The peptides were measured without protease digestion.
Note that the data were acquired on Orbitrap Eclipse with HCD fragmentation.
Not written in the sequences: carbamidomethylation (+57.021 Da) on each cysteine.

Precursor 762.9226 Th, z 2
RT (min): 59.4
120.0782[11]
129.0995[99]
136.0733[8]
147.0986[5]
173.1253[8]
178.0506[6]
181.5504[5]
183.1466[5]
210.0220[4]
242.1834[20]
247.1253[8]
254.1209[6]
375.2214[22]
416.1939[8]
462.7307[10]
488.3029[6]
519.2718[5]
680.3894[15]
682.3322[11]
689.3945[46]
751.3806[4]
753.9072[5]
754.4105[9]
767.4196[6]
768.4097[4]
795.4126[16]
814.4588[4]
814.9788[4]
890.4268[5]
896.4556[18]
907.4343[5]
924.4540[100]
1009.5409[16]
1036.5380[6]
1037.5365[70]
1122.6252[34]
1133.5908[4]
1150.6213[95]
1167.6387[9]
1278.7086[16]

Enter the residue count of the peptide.
The peptide is 12 residues long.

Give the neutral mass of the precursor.
The calculation (m/z − 1.00728) × 2 returns 1523.831 Da.

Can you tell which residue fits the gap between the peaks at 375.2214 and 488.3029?
The interval measures 113.0815 and matches leucine or isoleucine (L/I), residue mass 113.0841.

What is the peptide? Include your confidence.
NRFYTIEILKVE
Est. probability: 99%

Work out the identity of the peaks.
y2 247.1253
y3 375.2214
y4 488.3029
b5 682.3322
b6 795.4126
b7 924.4540
b7²⁺ 462.7307
b8 1037.5365
b8²⁺ 519.2718
b9 1150.6213
b10 1278.7086
b11²⁺ 689.3945
b2-NH3 254.1209
b7-NH3 907.4343
b9-NH3 1133.5908
b11-H2O²⁺ 680.3894
a6 767.4196
a7 896.4556
a8 1009.5409
a9 1122.6252
p-NH3²⁺ 754.4105
int. LK 242.1834
F immonium 120.0782
Y immonium 136.0733

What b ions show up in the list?
b5, b6, b7, b8, b9, b10 and b11.

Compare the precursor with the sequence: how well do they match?
theoretical_mz=762.9247; error=-2.7 ppm.

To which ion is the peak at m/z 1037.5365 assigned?
m/z 1037.5365 represents b8, namely the first 8 residues (NRFYTIEI), charge 1+.

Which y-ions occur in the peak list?
y2, y3 and y4.